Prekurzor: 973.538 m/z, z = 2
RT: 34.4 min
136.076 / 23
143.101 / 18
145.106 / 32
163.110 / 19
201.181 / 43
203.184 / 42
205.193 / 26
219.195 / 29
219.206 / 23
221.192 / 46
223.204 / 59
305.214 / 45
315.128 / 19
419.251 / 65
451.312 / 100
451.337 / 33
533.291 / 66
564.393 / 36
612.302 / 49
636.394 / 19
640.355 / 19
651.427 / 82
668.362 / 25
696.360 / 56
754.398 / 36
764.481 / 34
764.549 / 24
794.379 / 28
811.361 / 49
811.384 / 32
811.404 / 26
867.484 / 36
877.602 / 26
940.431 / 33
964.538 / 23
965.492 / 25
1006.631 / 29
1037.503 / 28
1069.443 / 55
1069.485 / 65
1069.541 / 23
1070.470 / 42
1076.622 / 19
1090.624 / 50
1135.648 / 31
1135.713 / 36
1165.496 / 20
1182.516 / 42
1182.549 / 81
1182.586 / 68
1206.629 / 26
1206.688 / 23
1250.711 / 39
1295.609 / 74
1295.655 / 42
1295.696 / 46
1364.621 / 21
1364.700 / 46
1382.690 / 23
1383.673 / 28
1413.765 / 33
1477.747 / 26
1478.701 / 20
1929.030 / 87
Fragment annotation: 451.31 y1 | 651.43 y3 | 1182.55 b7 | 533.29 b2 | 1069.49 b6 | 419.25 b1 | 696.36 b3 | 1295.66 b8 | 1250.71 y8 | 564.39 y2 | 1413.77 y9 | 940.43 b5 | 811.38 b4 | 1006.63 y6 | 877.60 y5 | 1477.75 b10-H2O | 668.36 a3 | 136.08 immonium Y | 964.54 precursor-H2O++ | 1382.69 b9 | 1478.70 b10-NH3
Suggested sequence: [iTRAQ8plex]-NNYDEEIISLK[iTRAQ8plex] (secure, 99%)
Molecular formula: C72[13C]14H140N20[15N]2O28
Cleavages seen: 10 of 10
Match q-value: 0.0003
From protein: SH3 domain-containing protein (DSP, A0ABI7XPD1)
Location: 1362-1372

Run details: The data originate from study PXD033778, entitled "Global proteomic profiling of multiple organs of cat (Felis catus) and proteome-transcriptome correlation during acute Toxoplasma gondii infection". The biological source of the sample is Felis catus. Sample conditions: time: 7 days post-infection. Proteins were digested with trypsin. The instrument used was TripleTOF 5600.